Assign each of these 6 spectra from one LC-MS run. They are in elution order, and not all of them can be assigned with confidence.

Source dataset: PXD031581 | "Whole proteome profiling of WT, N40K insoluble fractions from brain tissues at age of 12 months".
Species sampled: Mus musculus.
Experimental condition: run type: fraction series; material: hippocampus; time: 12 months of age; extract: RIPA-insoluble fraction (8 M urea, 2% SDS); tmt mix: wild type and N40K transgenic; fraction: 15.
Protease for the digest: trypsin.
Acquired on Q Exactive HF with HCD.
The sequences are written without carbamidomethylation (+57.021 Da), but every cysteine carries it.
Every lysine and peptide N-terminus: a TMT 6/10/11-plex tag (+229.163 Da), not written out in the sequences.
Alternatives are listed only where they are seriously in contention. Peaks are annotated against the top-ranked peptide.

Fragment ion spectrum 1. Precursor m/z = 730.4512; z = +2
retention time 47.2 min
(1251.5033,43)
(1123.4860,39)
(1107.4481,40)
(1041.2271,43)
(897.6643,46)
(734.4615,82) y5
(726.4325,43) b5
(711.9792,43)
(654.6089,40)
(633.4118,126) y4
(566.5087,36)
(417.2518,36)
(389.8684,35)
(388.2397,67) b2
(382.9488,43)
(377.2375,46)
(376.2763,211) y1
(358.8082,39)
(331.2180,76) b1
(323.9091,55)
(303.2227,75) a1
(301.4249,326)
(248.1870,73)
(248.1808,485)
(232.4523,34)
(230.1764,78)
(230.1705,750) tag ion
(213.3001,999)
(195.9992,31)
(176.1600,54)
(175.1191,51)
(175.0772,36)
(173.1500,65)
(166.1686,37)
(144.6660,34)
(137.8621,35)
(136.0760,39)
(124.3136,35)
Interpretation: TGPQLTSGIK (0.85)
Observed mass: 1458.888 Da | Order taken from the database: P3-L5, S7-I9

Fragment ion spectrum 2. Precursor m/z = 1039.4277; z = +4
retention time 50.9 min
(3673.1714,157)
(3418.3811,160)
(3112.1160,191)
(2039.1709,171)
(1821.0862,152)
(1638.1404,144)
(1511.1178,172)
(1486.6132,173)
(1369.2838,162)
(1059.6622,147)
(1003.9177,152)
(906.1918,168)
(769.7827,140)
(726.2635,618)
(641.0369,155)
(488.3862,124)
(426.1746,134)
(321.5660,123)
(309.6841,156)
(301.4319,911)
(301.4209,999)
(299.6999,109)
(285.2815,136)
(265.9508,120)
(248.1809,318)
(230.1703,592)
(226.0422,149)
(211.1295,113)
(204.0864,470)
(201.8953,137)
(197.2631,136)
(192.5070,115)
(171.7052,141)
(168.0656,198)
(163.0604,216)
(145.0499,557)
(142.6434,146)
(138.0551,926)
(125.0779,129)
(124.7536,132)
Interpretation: none found
Observed mass: 4153.682 Da

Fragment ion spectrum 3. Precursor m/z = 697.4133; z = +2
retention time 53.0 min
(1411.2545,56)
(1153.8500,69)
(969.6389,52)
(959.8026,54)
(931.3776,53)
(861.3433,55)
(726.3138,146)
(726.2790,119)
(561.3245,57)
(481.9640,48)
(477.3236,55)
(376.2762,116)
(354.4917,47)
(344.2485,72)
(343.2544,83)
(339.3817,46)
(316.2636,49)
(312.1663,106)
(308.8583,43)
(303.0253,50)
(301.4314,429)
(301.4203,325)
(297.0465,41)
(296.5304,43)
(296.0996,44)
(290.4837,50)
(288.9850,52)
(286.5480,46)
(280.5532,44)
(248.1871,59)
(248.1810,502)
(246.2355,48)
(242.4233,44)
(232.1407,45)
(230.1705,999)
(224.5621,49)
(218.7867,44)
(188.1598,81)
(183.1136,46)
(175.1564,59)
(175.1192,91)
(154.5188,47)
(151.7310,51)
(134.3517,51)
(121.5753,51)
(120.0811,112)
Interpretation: unknown
Observed mass: 1392.812 Da

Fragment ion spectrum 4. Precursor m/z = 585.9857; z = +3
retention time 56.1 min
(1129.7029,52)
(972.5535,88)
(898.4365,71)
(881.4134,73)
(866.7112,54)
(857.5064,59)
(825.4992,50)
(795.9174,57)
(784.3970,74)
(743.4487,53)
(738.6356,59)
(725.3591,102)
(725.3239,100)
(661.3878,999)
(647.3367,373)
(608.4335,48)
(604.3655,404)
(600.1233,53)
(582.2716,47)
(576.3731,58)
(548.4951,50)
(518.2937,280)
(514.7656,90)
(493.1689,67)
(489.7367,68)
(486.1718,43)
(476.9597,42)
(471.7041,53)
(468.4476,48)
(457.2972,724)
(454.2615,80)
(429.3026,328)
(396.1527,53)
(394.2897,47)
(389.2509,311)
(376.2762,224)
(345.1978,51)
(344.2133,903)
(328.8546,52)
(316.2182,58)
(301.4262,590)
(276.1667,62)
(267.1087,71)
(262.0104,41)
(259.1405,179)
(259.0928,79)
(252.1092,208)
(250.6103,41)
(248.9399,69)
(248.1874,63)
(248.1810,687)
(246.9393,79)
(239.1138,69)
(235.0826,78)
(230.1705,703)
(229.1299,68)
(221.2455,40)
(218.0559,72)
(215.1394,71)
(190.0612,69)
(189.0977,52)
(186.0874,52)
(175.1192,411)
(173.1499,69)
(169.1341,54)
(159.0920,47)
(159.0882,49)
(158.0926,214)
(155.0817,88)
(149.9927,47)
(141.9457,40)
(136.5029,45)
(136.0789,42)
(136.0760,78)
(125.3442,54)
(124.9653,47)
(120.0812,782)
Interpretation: no peptide assigned
Observed mass: 1754.935 Da
Seems to contain ions of: NLFGPVNHEELTR/3 at m/z 585.65, with y1 175.1192, y2 276.1667, y3 389.2509, b2 457.2972, y4 518.2937, b3 604.3655, y5 647.3367, b4 661.3878, y6 784.3970, b6 857.5064, y7 898.4365

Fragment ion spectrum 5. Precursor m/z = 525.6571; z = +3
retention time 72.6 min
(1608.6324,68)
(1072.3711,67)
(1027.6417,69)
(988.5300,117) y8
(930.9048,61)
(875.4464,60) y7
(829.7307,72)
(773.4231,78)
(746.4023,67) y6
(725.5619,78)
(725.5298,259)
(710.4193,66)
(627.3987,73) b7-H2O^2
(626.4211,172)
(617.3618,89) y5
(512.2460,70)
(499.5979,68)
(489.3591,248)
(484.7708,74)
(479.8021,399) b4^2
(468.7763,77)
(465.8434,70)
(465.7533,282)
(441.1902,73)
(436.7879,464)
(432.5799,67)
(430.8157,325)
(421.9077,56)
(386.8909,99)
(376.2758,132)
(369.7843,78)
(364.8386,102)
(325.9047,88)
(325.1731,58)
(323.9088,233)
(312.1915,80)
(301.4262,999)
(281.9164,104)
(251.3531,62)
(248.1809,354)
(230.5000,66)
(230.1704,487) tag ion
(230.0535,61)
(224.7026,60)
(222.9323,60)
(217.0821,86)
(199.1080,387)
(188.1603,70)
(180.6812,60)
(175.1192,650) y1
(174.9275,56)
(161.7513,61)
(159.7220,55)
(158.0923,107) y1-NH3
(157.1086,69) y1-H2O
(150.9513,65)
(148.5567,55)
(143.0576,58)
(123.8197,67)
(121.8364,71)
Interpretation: KLEELLSER (0.90)
Observed mass: 1573.949 Da | Order taken from the database: L5-E8

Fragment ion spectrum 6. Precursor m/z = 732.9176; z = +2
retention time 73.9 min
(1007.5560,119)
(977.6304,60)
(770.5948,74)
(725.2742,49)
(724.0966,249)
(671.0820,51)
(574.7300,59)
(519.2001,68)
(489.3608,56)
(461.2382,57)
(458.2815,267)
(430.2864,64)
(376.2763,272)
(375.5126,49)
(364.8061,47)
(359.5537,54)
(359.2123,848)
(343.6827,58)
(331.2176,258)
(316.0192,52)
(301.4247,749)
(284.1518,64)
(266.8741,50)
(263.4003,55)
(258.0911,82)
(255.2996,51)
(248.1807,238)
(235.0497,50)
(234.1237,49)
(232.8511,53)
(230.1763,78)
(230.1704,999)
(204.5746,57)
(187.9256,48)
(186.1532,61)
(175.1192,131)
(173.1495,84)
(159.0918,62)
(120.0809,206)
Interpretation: no peptide assigned
Observed mass: 1463.821 Da